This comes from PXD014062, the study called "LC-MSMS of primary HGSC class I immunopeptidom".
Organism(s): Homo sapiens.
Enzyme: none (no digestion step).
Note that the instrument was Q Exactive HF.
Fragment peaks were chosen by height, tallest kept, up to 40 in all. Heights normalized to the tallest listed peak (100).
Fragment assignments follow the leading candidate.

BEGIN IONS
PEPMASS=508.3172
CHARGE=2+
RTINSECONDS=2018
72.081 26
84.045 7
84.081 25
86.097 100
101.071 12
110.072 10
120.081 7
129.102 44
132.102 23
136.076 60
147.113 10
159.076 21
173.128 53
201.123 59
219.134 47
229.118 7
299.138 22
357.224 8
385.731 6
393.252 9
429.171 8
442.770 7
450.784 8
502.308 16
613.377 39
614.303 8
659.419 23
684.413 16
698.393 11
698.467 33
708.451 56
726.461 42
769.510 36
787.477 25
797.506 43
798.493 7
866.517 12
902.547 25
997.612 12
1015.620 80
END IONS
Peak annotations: 132.10 y1 +L; 219.13 y2 +S; 201.12 b2 +TV; 357.22 b3 +R; 613.38 b5 +QK; 726.46 b6 +I; 797.51 b7 +A; 442.77 b8^2 +S; 708.45 b6-H2O; 866.52 b8-H2O; 173.13 a2; 698.47 a6; 1015.62 precursor; 159.08 int(AS); 72.08 V immonium; 84.05 Q-NH3 immonium; 84.08 K-NH3 immonium; 86.10 L/I immonium; 101.07 Q immonium
Candidates, best first:
1. TVRQKIASL | 99%
Modified residues: none
Calculated mass: 1014.6186 Da
Matched intensity: 65%
From protein: Regulation of nuclear pre-mRNA domain-containing protein 1B (RPRD1B, Q9NQG5)
Taxon: Homo sapiens
Stretches of unproven order: T1-V2, Q4-K5